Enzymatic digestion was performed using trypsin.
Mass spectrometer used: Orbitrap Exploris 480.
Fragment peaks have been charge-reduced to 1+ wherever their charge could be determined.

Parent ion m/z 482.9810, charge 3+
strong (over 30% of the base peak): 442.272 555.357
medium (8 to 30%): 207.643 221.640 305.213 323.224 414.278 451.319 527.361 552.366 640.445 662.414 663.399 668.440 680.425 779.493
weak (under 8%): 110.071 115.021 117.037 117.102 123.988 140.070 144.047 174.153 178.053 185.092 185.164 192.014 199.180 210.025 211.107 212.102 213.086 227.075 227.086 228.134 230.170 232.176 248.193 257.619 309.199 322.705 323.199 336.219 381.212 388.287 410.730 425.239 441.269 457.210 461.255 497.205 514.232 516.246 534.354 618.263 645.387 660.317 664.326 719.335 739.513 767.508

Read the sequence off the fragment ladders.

From precursor m/z 482.9810 and charge 3+, the neutral mass comes to 1445.921 Da.

Start at 19.018 (water plus a proton) and follow the y series from the C-terminus:
y1 451.319: +432.301 = K(+304.21)
y2 552.366: +101.047 = T
y3 680.425: +128.059 = Q
y4 779.493: +99.068 = V
How far from the last y ion to MH+? 667.44 = a gap (residues unknown)

b ladder, starting at 1.007 for a proton, read from the N-terminus:
b1 442.272: +441.265 = H with the terminal +304.21
b2 555.357: +113.085 = L/I
b3 668.440: +113.083 = L/I
b4 767.508: +99.068 = V
Gap between the last b ion and the whole peptide (MH+, less water): 661.41 = a gap (residues unknown)

Match: [+304.2071]-HLIVQTK[+304.2071], calculated mass 1445.922 Da. These steps cannot tell L from I.

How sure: firm, 98%
Peak labels:
442.272 → b1
555.357 → b2
668.440 → b3
552.366 → y2
640.445 → a3
221.640 → b1++
451.319 → y1
527.361 → a2
663.399 → y3-NH3
680.425 → y3
779.493 → y4
662.414 → y3-H2O
414.278 → a1
305.213 → tag ion
767.508 → b4
110.071 → immonium H
739.513 → a4
228.134 → int VQ
534.354 → y2-H2O